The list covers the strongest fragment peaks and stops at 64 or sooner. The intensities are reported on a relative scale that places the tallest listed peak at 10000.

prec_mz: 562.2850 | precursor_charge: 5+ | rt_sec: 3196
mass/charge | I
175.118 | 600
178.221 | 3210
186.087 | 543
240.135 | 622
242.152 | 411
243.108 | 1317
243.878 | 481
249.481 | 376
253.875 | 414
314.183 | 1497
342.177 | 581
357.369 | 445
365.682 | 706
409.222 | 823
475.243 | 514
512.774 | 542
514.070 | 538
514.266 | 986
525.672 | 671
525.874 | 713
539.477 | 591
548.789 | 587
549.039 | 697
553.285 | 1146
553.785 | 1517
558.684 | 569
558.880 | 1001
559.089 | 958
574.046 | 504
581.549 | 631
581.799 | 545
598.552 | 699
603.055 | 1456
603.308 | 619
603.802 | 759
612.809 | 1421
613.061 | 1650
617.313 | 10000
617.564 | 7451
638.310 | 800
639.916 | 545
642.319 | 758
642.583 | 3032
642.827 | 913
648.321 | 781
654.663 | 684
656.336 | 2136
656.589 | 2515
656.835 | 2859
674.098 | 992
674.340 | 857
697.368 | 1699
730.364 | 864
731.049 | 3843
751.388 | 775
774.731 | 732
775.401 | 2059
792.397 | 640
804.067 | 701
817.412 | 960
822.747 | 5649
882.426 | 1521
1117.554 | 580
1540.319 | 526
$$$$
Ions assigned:
* 175.118 = y(1)
* 409.222 = y(3)
* 730.364 = y(6)
* 365.682 = y(6)^2+
* 654.663 = y(17)^3+
* 697.368 = y(18)^3+
* 731.049 = y(19)^3+
* 774.731 = y(20)^3+
* 822.747 = y(22)^3+
* 539.477 = y(25)^5+
* 186.087 = b(3)
* 243.108 = b(4)
* 342.177 = b(5)
* 314.183 = a(5)
* 558.684 = prec-18^5+
* 558.880 = prec-17^5+
Match: GGAGVGSMTKIYGGRQRNGVMPSHFSR
Estimated confidence: 90%
Alternative assignments: none close
Formula: C118H191N41O35S2
Precursor mass error: +0.7 ppm
Matched intensity: 25%
Bond coverage: 11 of 26
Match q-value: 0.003
Species: Homo sapiens
Stretches of unproven order: G6-S7, I11-M21, P22-H24, F25-S26

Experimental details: Sample source (organism): Homo sapiens. Enzyme: trypsin. Spectra were recorded on Orbitrap Fusion Lumos using HCD fragmentation.